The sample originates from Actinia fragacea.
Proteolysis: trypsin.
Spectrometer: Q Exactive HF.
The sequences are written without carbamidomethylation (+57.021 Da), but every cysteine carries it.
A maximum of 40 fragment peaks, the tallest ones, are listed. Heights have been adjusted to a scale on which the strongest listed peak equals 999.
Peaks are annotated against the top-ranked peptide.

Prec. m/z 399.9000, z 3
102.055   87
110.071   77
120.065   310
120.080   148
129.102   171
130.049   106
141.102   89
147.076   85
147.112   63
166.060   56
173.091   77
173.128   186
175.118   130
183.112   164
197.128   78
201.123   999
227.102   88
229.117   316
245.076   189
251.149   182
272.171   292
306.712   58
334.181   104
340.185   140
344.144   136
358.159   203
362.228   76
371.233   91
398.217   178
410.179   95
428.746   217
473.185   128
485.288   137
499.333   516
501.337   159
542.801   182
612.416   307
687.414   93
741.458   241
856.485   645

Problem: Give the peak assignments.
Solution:
m/z 175.118: y1 +R
m/z 272.171: y2 +P
m/z 499.333: y4 +VK
m/z 612.416: y5 +L
m/z 306.712: y5²⁺
m/z 741.458: y6 +E
m/z 371.233: y6²⁺
m/z 856.485: y7 +D
m/z 428.746: y7²⁺
m/z 485.288: y8²⁺ +I
m/z 542.801: y9²⁺ +D
m/z 229.117: b2 +LD
m/z 362.228: y6-H2O²⁺
m/z 201.123: a2
m/z 245.076: int. DE
m/z 344.144: int. DID
m/z 358.159: int. IDE
m/z 473.185: int. DIDE
m/z 102.055: immonium E

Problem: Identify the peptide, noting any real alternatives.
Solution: LDIDELVKPR
Confidence in the match: confident

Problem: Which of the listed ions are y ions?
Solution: y1, y2, y4, y5, y6, y7, y8 and y9.

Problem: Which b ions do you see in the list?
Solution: b2.

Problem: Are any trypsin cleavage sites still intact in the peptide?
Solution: No, none.

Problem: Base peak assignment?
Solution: m/z 201.123, ion a2, the first 2 residues (LD), charge 1+, minus CO.